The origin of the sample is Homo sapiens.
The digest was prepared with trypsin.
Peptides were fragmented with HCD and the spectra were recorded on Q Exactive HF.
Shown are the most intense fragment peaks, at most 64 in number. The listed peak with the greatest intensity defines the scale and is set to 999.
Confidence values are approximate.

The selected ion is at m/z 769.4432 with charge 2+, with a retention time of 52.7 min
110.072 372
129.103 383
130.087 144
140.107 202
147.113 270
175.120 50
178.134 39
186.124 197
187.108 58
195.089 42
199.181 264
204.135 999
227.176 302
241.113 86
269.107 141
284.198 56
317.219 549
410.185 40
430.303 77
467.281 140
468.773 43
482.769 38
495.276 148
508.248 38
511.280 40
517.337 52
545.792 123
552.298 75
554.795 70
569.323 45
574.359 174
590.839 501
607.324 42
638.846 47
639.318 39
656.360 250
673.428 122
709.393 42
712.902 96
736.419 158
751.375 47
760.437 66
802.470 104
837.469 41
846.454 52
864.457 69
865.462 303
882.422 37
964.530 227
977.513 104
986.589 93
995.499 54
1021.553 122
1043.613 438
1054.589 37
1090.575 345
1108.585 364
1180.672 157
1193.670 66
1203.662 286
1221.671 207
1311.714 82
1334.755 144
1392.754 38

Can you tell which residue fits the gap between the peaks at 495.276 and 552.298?
With a residue mass of 57.021, glycine (G) matches the gap of 57.022.

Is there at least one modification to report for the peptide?
Yes, modified as follows: propionylation on K6.

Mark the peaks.
y1 +K at 147.113; y2 +G at 204.135; y3 +I at 317.219; y4 +I at 430.303; y5 +S at 517.337; y6 +G at 574.359; y7 +V at 673.428; y8 +E at 802.470; y9 +K[+56.0262] at 986.589; y10 +G at 1043.613; y11 +H at 1180.672; y11++ at 590.839; y12 +M at 1311.714; y12++ at 656.360; y13++ +L at 712.902; b2 +LL at 227.176; b4 +MH at 495.276; b5 +G at 552.298; b6 +K[+56.0262] at 736.419; b7 +E at 865.462; b8 +V at 964.530; b8++ at 482.769; b9 +G at 1021.553; b9++ at 511.280; b10 +S at 1108.585; b10++ at 554.795; b11 +I at 1221.671; b12 +I at 1334.755; y1-H2O at 129.103; y1-NH3 at 130.087; y2-H2O at 186.124; y2-NH3 at 187.108; b10-H2O at 1090.575; b10-H2O++ at 545.792; b11-H2O at 1203.662; a2 at 199.181; a4 at 467.281; a7 at 837.469; a11 at 1193.670; precursor-H2O++ at 760.437; HG internal at 195.089; MH-CO internal at 241.113; MH internal at 269.107; IIG internal at 284.198; immonium H at 110.072

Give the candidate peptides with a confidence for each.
{"LLMHGK[+56.0262]EVGSIIGK": "90%"}

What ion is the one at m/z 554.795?
m/z 554.795 represents b10++, namely the first 10 residues (LLMHGKEVGS), charge 2+.

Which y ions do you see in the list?
y1, y2, y3, y4, y5, y6, y7, y8, y9, y10, y11, y12 and y13.